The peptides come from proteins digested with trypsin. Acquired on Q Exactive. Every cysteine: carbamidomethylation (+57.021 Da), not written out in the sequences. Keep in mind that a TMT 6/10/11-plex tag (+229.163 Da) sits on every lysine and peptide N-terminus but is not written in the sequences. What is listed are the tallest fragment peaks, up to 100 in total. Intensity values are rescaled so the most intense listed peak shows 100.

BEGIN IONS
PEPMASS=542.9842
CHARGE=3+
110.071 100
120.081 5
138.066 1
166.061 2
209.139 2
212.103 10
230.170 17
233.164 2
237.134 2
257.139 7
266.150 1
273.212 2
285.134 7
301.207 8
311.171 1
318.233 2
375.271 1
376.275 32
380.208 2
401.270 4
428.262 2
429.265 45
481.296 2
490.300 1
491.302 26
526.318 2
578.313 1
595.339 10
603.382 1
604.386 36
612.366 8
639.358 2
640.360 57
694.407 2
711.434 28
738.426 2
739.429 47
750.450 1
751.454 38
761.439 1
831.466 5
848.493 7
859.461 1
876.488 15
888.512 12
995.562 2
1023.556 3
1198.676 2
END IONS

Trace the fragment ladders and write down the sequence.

For the precursor at m/z 542.9842 in charge state 3+, the neutral mass is 1625.931 Da.

For the y series, read from the C-terminus and start from water plus a proton (19.018):
y1 376.275: +357.257 = K(+229.16)
y2 491.302: +115.027 = D
y3 604.386: +113.084 = L/I
y4 751.454: +147.068 = F
y5 888.512: +137.058 = H
y 1198.676: +310.164 = a stretch that the mass alone does not identify
Mass difference, last y ion to MH+: 428.26 = a gap consistent with A + Q, after taking off the terminal +229.16

The b-ion series, read from the N-terminus, with a start of 1.007 (one proton):
b1 301.207: +300.200 = A with the terminal +229.16
b2 429.265: +128.058 = Q
b3 526.318: +97.053 = P
b4 640.360: +114.042 = N
b5 739.429: +99.069 = V
b6 876.488: +137.059 = H
b7 1023.556: +147.068 = F
Step from the final b ion to the whole peptide (MH+ - H2O): 585.37 = a stretch that the mass alone does not identify

The sequence assigned to this spectrum is AQPNVHFIDK, and its computed mass is 1625.930 Da. Note that the steps do not separate L from I.

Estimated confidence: 99%
Marked peaks:
mz,ion
110.07,imm. H
120.08,imm. F
209.14,int(VH-28)
212.10,int(PN)
230.17,cleaved tag
237.13,int(VH)
257.14,int(HF-28)
273.21,a1
285.13,int(HF)
301.21,b1
311.17,int(PNV)
376.28,y1
401.27,a2
429.27,b2
491.30,y2
526.32,b3
604.39,y3
612.37,a4
640.36,b4
711.43,a5
739.43,b5
751.45,y4
848.49,a6
859.46,b6-17
876.49,b6
888.51,y5
995.56,a7
1023.56,b7
1198.68,y8